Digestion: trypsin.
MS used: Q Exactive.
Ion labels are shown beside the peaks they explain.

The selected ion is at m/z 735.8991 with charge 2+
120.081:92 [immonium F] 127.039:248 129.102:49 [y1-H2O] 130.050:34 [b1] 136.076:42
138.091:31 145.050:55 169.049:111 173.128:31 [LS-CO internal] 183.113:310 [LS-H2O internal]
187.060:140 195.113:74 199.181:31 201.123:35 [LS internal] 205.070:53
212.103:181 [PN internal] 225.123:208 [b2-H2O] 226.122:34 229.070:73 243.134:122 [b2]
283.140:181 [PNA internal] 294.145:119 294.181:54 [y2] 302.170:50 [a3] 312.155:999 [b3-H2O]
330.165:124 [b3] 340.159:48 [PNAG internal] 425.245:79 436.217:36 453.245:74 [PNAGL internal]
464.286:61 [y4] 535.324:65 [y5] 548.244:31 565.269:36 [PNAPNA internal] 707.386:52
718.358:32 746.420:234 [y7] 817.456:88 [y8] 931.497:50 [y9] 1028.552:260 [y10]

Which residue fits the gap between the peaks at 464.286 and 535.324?
The spacing of 71.038 matches alanine (A), whose residue mass is 71.037.

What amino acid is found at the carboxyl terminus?
It is lysine (K).

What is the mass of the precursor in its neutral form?
Taking the proton mass 1.00728 off the m/z and then multiplying by 2 gives 1469.784 Da.

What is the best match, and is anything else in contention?
[Acetyl]-SLSIPNAPNAGLFK, 99%

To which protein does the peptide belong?
Putative T-complex protein 1 subunit theta (AA0117_g2328, A0A4Q4NTP6, Alternaria alternata), residues 2 to 15 (shared; other genes: 1).

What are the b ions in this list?
b1, b2 and b3.

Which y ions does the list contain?
y2, y4, y5, y7, y8, y9 and y10.

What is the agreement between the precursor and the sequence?
Computed m/z 735.9012, giving -2.8 ppm error.